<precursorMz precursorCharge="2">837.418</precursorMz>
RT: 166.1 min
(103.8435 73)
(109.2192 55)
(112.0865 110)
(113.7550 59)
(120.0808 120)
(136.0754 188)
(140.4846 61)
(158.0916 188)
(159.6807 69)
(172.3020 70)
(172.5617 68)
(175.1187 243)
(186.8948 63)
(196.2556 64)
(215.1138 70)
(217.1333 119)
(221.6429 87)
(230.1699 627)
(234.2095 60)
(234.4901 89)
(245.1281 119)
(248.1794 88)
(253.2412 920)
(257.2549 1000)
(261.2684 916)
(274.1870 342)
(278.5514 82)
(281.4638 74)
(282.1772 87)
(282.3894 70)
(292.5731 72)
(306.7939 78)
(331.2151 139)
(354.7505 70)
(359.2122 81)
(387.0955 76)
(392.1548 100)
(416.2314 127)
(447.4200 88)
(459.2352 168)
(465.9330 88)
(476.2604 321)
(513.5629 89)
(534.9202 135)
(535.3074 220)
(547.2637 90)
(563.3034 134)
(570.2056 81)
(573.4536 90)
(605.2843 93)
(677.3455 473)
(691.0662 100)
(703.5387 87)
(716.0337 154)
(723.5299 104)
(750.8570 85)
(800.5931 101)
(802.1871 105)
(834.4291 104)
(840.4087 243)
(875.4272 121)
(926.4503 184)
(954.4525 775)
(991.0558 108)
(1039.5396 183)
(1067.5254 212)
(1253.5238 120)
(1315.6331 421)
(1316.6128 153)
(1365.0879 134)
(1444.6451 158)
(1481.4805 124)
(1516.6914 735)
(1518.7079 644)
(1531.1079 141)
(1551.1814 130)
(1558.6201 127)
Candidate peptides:
* (+229.16)-EGFNYNLMPFGR (confidence 0.99)
PTMs: a TMT 6/10/11-plex tag on the N-terminus
Molecular formula: C74[13C]4H113N18[15N]O20S
Explained intensity: 37%
Backbone bonds with an ion: 9 of 11
Protein's organism: Mytilus galloprovincialis
Order taken from the database: P9-G11
Peak labels: 112.0865 (imm R-17), 120.0808 (imm F), 136.0754 (imm Y), 158.0916 (y1-17), 175.1187 (y1), 215.1138 (y2-17), 230.1699 (intact tag), 331.2151 (a1), 359.2122 (b1), 392.1548 (internal-NYN), 416.2314 (b2), 459.2352 (y4-17), 476.2604 (y4), 535.3074 (a3), 563.3034 (b3), 677.3455 (b4), 834.4291 (y7), 840.4087 (b5), 926.4503 (a6), 954.4525 (b6), 1039.5396 (a7), 1067.5254 (b7), 1315.6331 (y11)

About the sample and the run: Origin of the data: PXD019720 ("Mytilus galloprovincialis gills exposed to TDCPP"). The specimen is from Mytilus galloprovincialis. Proteins were cut into peptides with trypsin. The spectra were recorded on LTQ Orbitrap Elite.